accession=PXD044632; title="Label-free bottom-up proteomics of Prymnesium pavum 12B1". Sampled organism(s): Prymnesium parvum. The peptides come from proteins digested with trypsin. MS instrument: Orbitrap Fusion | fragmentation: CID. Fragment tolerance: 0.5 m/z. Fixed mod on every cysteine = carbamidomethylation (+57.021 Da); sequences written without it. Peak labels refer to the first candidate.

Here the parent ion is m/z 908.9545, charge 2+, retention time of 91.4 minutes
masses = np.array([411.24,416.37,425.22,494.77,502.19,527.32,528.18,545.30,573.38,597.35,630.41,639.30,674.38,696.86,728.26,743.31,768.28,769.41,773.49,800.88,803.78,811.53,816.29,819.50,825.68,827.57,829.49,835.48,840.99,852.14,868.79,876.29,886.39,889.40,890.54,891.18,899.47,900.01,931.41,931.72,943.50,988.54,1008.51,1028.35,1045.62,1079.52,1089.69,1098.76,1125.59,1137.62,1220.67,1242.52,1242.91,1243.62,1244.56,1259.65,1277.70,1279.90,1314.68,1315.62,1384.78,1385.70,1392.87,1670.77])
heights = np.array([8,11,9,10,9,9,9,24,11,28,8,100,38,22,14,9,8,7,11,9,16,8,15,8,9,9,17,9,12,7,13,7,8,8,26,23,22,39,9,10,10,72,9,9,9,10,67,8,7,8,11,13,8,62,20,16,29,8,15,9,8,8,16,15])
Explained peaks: 416.37: y3+, 425.22: b4+, 494.77: y9++, 527.32: y4-H2O+, 545.30: y4+, 597.35: b6+, 639.30: y12++, 674.38: y5+, 696.86: y13++, 728.26: b7+, 773.49: y6+, 811.53: b8-H2O+, 829.49: b8+, 886.39: b9+, 900.01: precursor-H2O++, 931.72: y8+, 943.50: b10+, 988.54: y9+, 1089.69: y10+, 1125.59: b12-H2O+, 1220.67: y11+, 1259.65: y12-H2O+, 1277.70: y12+, 1384.78: b14-NH3+, 1385.70: b14-NH3+ M+1, 1392.87: y13+, 1670.77: b16+
Peptide matches:
  [Gln->pyro-Glu]-QVTLDGMTGGTVEELRK [confident]
Precursor error: -5.1 ppm
Bond coverage: 12 of 16
Protein: Non-specific serine/threonine protein kinase (AB1Y20_001967, A0AB34J833)
Location: 115-131
Residues whose order the peaks leave open: Q1-L4, L15-R16